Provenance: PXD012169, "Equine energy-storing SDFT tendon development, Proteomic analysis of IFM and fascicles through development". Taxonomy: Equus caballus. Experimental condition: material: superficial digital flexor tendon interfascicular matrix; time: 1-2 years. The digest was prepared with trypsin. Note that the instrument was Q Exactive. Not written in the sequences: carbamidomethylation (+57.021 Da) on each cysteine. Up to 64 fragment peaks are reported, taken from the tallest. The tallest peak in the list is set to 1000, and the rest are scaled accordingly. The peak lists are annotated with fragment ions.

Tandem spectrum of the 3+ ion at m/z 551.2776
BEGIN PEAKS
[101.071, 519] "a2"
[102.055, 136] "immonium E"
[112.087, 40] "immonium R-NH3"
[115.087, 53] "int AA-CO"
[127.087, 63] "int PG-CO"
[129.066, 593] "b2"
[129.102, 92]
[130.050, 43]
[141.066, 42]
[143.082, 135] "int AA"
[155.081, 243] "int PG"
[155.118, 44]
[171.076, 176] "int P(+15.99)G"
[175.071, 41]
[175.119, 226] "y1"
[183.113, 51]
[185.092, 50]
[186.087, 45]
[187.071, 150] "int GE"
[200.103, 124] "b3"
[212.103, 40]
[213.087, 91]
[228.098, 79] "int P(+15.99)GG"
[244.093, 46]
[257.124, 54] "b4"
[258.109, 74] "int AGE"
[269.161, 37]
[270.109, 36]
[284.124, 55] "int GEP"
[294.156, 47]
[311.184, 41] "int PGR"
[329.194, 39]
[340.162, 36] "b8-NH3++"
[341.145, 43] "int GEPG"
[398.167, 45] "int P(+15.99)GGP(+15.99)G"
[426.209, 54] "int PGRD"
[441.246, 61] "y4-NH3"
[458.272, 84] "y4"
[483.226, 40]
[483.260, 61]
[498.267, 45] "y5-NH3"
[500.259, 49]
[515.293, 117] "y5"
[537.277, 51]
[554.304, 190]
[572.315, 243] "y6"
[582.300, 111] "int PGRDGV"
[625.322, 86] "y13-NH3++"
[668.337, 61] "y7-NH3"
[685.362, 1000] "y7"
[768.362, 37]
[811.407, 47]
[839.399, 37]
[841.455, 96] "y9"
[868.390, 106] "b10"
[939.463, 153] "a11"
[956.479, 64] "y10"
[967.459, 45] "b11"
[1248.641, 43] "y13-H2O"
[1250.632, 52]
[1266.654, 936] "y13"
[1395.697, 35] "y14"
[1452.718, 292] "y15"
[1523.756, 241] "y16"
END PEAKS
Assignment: GAAGEPGRDGVP(+15.99)GGP(+15.99)GIR
Est. probability: 75%